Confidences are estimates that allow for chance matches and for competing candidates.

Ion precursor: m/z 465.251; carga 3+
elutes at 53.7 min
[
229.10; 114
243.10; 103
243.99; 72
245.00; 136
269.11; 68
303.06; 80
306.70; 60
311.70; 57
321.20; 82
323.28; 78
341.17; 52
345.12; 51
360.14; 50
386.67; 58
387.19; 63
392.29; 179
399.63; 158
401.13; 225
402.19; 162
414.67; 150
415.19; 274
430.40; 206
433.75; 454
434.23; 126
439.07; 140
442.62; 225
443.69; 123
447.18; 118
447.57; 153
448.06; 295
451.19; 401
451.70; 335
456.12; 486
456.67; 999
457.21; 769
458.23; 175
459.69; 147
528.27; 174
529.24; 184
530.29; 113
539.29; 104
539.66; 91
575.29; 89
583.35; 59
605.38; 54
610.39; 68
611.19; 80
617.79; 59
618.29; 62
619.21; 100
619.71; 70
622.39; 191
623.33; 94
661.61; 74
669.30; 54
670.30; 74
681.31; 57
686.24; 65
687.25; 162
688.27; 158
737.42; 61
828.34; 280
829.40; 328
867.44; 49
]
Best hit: (+304.21)-AFVDEAPQGR
Posterior probability: 90%
Mods: a TMTpro tag on the N-terminus | Formula: C55[13C]7H97N15[15N]2O19 | Calculated monoisotopic mass: 1392.7322 Da | Bonds covered: 6 of 9 | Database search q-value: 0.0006 | Protein match: Putative membrane protein (KY5_3932c, A0A291QAW7) | Observed mass: 1392.731 Da | Residues the ladder does not order: A1-V3, Q8-G9
Ion assignments: 229.10: y4++ | 360.14: y3 | 386.67: y7++ | 433.75: b5++ | 457.21: y4 | 458.23: y4 M+1 | 528.27: y5 | 610.39: b9++ | 622.39: b3 | 623.33: b3 M+1 | 737.42: b4

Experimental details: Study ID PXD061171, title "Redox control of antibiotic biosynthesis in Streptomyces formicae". Sample origin: Streptomyces formicae. The study examines how the formicamycin biosynthetic gene cluster in Streptomyces formicae is regulated by its pathway-specific regulators, including the redox-sensitive MarR-family repressor ForJ. Whole-cell proteomics compared wild type with a forJ deletion mutant grown on solid medium, using TMT16plex multiplexing with high-pH reversed-phase fractionation. Conditions of this sample: material: whole-cell biomass; medium: SFM agar; time: 5 days growth. Protease for the digest: trypsin. Precursors were fragmented using CID; instrument: Orbitrap Eclipse. The fragment scans are low resolution (about ±0.5 m/z).